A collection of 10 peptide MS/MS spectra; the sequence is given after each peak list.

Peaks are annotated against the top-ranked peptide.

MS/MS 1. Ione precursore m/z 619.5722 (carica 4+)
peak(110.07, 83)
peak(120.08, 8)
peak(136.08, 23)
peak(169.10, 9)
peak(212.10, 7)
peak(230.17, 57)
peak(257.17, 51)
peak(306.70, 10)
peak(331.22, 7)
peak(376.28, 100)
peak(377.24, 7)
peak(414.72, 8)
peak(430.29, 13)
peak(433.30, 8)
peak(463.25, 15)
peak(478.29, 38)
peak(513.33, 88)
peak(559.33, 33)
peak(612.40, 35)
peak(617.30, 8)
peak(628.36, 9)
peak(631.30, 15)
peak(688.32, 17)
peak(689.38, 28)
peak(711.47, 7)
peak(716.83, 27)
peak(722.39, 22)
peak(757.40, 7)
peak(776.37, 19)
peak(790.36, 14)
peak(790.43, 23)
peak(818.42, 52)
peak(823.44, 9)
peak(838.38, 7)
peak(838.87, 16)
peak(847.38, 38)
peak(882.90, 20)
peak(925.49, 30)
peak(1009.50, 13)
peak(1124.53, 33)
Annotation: imm H at 110.07, imm F at 120.08, imm Y at 136.08, intact tag at 230.17, y2++ at 257.17, y3++ at 306.70, b1 at 331.22, y1 at 376.28, b2 at 430.29, y2 at 513.33, b3 at 559.33, y3 at 612.40, b9++ at 631.30, b10++ at 688.32, y4 at 711.47, b11++ at 716.83, b4 at 722.39, b12++ at 790.36, b5 at 823.44, b13-H2O++ at 838.38, b13-NH3++ at 838.87, b13++ at 847.38, b14++ at 882.90, b7 at 1009.50, b8 at 1124.53
Putative peptide: [TMT6plex]-TVEYTADDHNGFNAVVHK[TMT6plex]
How sure: confident, 99%
Elemental formula: C104[13C]8H169N27[15N]2O34; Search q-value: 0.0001; Source protein: Cuticular protein 62Bc, isoform A (Cpr62Bc, Q9W077); Residues: 95-112; Order not fixed by the main ion series: A6-D7

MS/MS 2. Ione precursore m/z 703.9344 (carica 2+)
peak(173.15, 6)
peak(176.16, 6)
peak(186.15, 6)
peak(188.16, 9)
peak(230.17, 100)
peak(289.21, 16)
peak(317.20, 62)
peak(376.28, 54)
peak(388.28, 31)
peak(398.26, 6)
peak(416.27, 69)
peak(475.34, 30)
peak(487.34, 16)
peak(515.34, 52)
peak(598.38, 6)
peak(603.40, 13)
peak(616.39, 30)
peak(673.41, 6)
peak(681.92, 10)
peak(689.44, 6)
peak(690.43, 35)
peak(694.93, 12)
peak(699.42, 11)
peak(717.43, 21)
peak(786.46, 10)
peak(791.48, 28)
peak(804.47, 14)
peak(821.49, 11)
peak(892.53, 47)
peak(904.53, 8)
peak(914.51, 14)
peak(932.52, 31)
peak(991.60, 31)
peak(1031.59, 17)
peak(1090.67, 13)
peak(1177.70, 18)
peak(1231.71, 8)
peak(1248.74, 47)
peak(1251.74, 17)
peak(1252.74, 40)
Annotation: intact tag at 230.17, a1 at 289.21, b1 at 317.20, y1 at 376.28, a2 at 388.28, b2-H2O at 398.26, b2 at 416.27, y2 at 475.34, a3 at 487.34, b3 at 515.34, b4-H2O at 598.38, y3 at 603.40, b4 at 616.39, y4-NH3 at 673.41, a5 at 689.44, y4 at 690.43, parent-H2O++ at 694.93, b5-H2O at 699.42, b5 at 717.43, b6-H2O at 786.46, y5 at 791.48, b6 at 804.47, y6 at 892.53, a7 at 904.53, b7-H2O at 914.51, b7 at 932.52, y7 at 991.60, b8 at 1031.59, y8 at 1090.67
Putative peptide: [TMT6plex]-SVVTTSQVK[TMT6plex]
How sure: confident, 99%
Elemental formula: C56[13C]8H113N13[15N]2O19; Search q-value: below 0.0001; Source protein: non-specific serine/threonine protein kinase (sti, M9PI41); Residues: 147-155; Order not fixed by the main ion series: none

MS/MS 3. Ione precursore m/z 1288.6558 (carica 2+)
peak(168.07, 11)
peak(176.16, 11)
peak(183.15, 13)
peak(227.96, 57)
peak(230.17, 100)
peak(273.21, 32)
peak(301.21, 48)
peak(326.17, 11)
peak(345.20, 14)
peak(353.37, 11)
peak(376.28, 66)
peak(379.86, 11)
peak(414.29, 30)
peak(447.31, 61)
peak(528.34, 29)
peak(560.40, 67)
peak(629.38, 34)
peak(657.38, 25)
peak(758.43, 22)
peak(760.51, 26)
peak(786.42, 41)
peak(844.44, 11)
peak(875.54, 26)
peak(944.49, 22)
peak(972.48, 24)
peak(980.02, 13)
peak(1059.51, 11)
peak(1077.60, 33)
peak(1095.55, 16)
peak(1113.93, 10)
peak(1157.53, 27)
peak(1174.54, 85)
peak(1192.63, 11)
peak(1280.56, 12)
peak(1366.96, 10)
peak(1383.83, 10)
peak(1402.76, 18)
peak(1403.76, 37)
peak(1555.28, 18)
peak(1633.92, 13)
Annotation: intact tag at 230.17, a1 at 273.21, b1 at 301.21, int DPL at 326.17, y1 at 376.28, b2 at 414.29, y2 at 447.31, b3 at 528.34, y3 at 560.40, a4 at 629.38, b4 at 657.38, a5 at 758.43, y5 at 760.51, b5 at 786.42, y6 at 875.54, a7 at 944.49, b7 at 972.48, b8 at 1059.51, y8 at 1077.60, b9 at 1174.54, y9 at 1192.63, y11 at 1402.76
Putative peptide: [TMT6plex]-AINEEGESDPLDSDDSIIAK[TMT6plex]
How sure: confident, 99%
Elemental formula: C103[13C]8H180N24[15N]2O43; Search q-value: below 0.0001; Source protein: Bent, isoform F (bt, D1YSG0); Residues: 3076-3095; Order not fixed by the main ion series: G6-E7, P10-L11, S13-D14, S16-I17

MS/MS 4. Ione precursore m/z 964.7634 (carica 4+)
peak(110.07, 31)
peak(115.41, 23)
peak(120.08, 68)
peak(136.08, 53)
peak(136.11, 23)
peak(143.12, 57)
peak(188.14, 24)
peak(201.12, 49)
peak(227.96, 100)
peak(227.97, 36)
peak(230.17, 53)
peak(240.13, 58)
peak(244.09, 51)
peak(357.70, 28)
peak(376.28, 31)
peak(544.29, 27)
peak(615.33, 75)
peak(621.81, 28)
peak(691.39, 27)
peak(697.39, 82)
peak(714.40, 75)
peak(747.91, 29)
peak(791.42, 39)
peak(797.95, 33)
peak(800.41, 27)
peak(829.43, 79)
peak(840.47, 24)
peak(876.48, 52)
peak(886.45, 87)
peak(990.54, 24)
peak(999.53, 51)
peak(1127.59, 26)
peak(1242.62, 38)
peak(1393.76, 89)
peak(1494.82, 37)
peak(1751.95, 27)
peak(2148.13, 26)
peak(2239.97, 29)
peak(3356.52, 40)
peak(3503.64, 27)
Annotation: imm F at 120.08, int TV at 201.12, intact tag at 230.17, int PAA at 240.13, int QD at 244.09, b3 at 544.29, b4 at 615.33, y11++ at 697.39, b5 at 714.40, y12++ at 747.91, b6 at 829.43, y15++ at 876.48, b7 at 886.45, y17++ at 990.54, b8 at 999.53, b9 at 1127.59, b10 at 1242.62, y11 at 1393.76, y12 at 1494.82, y15 at 1751.95
Putative peptide: [TMT6plex]-NAEAVDGLQDLGFGFIEVGTVTPAAQEGNPK[TMT6plex]PR
How sure: probable, 90%
Elemental formula: C165[13C]8H273N43[15N]2O54; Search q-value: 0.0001; Source protein: Dihydroorotate dehydrogenase (quinone), mitochondrial (Dhod, P32748); Residues: 108-140; Order not fixed by the main ion series: N1-E3, L11-I16, E17-V18, G19-V21, P23-R33

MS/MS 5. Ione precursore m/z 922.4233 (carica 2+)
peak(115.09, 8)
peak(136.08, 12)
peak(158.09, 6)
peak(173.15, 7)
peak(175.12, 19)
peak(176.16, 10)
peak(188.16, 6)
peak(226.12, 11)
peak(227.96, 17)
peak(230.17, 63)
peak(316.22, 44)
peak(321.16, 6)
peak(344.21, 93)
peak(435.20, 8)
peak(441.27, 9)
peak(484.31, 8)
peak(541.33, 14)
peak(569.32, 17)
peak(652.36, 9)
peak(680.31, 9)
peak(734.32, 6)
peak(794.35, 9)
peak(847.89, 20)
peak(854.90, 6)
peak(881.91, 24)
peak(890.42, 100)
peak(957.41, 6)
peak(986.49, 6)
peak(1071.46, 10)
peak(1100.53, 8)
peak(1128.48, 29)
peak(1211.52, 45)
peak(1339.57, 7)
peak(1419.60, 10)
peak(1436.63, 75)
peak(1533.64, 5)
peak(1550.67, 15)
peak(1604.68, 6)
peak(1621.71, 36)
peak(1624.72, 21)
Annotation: imm Y at 136.08, y1-NH3 at 158.09, y1 at 175.12, intact tag at 230.17, a1 at 316.22, y2-NH3 at 321.16, b1 at 344.21, y3-NH3 at 435.20, b2 at 441.27, a3 at 541.33, b3 at 569.32, b4-CH4SO at 652.36, y6 at 680.31, y7 at 794.35, parent-CH4SO++ at 890.42, y8 at 957.41, b8-CH4SO at 986.49, y10 at 1071.46, b9-CH4SO at 1100.53, y11 at 1128.48, y12-CH4SO at 1211.52, y13-CH4SO at 1339.57, y14-CH4SO at 1436.63
Putative peptide: [TMT6plex]-NPQM[Oxidation]GGGYNGGNNYR
How sure: confident, 99%
Elemental formula: C73[13C]4H115N24[15N]O26S; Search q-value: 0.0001; Source protein: RNA helicase (DmRH5, Q8MZI3); Residues: 564-578; Order not fixed by the main ion series: G10-Y14

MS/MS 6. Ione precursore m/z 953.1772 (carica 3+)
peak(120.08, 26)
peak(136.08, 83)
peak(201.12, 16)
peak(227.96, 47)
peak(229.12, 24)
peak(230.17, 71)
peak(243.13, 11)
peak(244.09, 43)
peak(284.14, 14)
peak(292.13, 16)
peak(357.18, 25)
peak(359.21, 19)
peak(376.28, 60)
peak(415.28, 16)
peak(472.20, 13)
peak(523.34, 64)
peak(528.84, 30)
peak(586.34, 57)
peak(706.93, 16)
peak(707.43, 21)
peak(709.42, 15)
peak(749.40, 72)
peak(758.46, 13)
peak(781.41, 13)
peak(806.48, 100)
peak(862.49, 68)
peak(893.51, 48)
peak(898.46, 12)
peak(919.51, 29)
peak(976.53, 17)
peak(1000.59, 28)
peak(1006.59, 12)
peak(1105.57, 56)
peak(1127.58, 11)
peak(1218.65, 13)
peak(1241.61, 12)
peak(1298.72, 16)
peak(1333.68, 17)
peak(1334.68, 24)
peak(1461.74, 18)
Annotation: imm F at 120.08, imm Y at 136.08, int LS at 201.12, int LD at 229.12, intact tag at 230.17, int EL at 243.13, int DQ at 244.09, int PW at 284.14, int QY at 292.13, int LDQ at 357.18, b1 at 359.21, y1 at 376.28, y2 at 523.34, b3 at 586.34, y3 at 709.42, b4 at 749.40, y4 at 806.48, b5 at 862.49, y5 at 893.51, b6 at 919.51, b7 at 976.53, y6 at 1006.59, b8 at 1105.57, y17-H2O++ at 1127.58, b9 at 1218.65, b10 at 1333.68, b10 13C at 1334.68, b11 at 1461.74
Putative peptide: [TMT6plex]-EVQYIGGELDQVYQLSPWFK[TMT6plex]
How sure: confident, 99%
Elemental formula: C129[13C]8H203N27[15N]2O37; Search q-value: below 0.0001; Source protein: Nucleolar protein 6 (Mat89Ba, Q8IH00); Residues: 633-652; Order not fixed by the main ion series: V2-Q3, V12-Q14

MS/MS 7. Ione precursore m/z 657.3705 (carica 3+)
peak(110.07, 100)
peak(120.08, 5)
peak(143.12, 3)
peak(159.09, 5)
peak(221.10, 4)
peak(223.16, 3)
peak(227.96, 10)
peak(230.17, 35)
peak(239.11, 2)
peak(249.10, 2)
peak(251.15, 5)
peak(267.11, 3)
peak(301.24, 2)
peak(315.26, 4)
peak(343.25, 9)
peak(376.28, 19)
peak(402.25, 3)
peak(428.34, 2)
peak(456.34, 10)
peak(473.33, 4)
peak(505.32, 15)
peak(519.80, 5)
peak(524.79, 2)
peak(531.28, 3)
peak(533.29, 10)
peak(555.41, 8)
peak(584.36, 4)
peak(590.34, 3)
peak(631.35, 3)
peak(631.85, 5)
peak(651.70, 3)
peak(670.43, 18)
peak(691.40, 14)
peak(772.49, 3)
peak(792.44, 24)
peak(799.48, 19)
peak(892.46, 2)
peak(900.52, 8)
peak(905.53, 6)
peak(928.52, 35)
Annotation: imm H at 110.07, imm W at 159.09, int HL-CO at 223.16, intact tag at 230.17, int EH-CO at 239.11, int EH-H2O at 249.10, int HL at 251.15, int EH at 267.11, a1 at 315.26, b1 at 343.25, y1 at 376.28, a2 at 428.34, b2 at 456.34, y2 at 505.32, b7++ at 533.29, b3 at 555.41, b9-H2O++ at 631.35, parent-NH3+++ at 651.70, b4 at 670.43, y3 at 691.40, y4 at 792.44, b5 at 799.48, a6 at 900.52, y5 at 905.53, b6 at 928.52
Putative peptide: [TMT6plex]-ILVDEEHLTWEK[TMT6plex]
How sure: confident, 99%
Elemental formula: C85[13C]8H146N18[15N]2O26; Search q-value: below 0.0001; Source protein: Glycogen phosphorylase (Glyp, Q9XTL9); Residues: 353-364; Order not fixed by the main ion series: none

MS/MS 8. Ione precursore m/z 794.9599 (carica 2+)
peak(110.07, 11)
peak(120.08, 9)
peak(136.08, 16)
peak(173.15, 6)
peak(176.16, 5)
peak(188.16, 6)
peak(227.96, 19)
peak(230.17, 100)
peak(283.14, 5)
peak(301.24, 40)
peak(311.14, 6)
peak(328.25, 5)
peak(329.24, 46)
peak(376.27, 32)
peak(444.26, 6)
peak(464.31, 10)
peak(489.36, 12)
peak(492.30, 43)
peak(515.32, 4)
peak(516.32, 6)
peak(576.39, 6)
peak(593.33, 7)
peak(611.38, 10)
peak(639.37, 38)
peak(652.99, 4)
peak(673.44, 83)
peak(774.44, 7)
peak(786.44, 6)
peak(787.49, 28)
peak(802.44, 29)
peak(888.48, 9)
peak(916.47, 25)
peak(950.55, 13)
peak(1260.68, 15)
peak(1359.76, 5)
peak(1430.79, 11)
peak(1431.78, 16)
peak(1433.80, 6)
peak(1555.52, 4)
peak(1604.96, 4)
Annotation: imm F at 120.08, imm Y at 136.08, intact tag at 230.17, int YF-CO at 283.14, a1 at 301.24, int YF at 311.14, b1 at 329.24, y1 at 376.27, a2 at 464.31, y2 at 489.36, b2 at 492.30, y3 at 576.39, a3 at 611.38, b3 at 639.37, y4 at 673.44, a4 at 774.44, parent-NH3++ at 786.44, y5 at 787.49, b4 at 802.44, a5 at 888.48, b5 at 916.47, y6 at 950.55, y8 at 1260.68
Putative peptide: [TMT6plex]-VYFYNPSLK[TMT6plex]
How sure: confident, 99%
Elemental formula: C72[13C]8H119N13[15N]2O18; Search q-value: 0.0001; Source protein: Ubiquitin carboxyl-terminal hydrolase 47 (Usp47, Q24574); Residues: 834-842; Order not fixed by the main ion series: none

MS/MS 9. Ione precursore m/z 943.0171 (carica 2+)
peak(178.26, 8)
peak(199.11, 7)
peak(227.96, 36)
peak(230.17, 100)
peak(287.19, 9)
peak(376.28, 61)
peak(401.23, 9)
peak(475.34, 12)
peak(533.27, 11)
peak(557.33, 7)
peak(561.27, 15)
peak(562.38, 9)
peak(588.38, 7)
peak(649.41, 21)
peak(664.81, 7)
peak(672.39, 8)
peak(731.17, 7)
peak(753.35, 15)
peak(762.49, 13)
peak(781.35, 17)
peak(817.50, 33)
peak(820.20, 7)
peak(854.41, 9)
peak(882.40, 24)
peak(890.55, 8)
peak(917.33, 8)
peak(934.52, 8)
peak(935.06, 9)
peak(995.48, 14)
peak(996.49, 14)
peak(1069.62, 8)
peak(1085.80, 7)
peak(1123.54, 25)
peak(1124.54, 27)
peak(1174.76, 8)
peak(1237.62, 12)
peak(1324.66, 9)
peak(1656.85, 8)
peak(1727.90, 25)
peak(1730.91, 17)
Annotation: intact tag at 230.17, b1 at 287.19, y1 at 376.28, b2 at 401.23, y2 at 475.34, a3 at 533.27, b3 at 561.27, y3 at 562.38, y4 at 649.41, a5 at 753.35, y5 at 762.49, b5 at 781.35, a6 at 854.41, b6 at 882.40, y6 at 890.55, b7 at 995.48, b7 13C at 996.49, b8 at 1123.54, b8 13C at 1124.54
Putative peptide: [TMT6plex]-GNC[Carbamidomethyl]GYTLQLSSVK[TMT6plex]
How sure: confident, 99%
Elemental formula: C76[13C]8H139N19[15N]2O25S; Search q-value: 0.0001; Order not fixed by the main ion series: G4-Y5

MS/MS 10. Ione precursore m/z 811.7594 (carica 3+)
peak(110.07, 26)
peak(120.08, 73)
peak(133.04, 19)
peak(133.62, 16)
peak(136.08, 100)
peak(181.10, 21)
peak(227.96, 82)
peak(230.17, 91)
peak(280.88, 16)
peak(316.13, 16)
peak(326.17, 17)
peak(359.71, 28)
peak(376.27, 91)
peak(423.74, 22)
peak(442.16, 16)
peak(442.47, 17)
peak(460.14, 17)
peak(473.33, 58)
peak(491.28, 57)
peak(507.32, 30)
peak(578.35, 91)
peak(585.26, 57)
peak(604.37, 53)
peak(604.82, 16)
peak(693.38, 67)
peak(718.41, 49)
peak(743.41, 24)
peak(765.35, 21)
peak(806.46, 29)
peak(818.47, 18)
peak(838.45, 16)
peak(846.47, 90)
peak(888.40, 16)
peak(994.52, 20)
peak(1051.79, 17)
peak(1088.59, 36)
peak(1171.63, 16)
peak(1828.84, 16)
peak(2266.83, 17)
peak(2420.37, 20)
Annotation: imm F at 120.08, imm Y at 136.08, intact tag at 230.17, y1 at 376.27, b2 at 491.28, y2 at 507.32, y3 at 578.35, b3 at 604.37, y4 at 693.38, b4 at 718.41, y5 at 806.46, a5 at 818.47, b5 at 846.47, y7 at 994.52, b7 at 1088.59, b8-H2O at 1171.63
Putative peptide: [TMT6plex]-NFLNQLETYSGMLDAMK[TMT6plex]
How sure: confident, 99%
Elemental formula: C102[13C]8H175N23[15N]2O32S2; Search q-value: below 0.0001; Source protein: Protein phosphatase Slingshot (ssh, Q6NN85); Residues: 510-526; Order not fixed by the main ion series: N1-F2, L6-E7, T8-S10, G11-M12

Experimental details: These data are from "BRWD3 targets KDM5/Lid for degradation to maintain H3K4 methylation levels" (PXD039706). Sample: Drosophila melanogaster. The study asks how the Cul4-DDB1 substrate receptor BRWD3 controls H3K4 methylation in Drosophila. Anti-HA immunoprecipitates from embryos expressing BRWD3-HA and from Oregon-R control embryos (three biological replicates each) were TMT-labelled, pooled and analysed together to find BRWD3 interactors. Conditions of this sample: material: embryos; time: 18-24 h after egg laying; extract: anti-HA immunoprecipitation; mixed conditions: BRWD3-HA IP and Oregon-R control IP, 3 replicates each. Protease for the digest: trypsin. How were the spectra acquired? On Orbitrap Fusion, using HCD.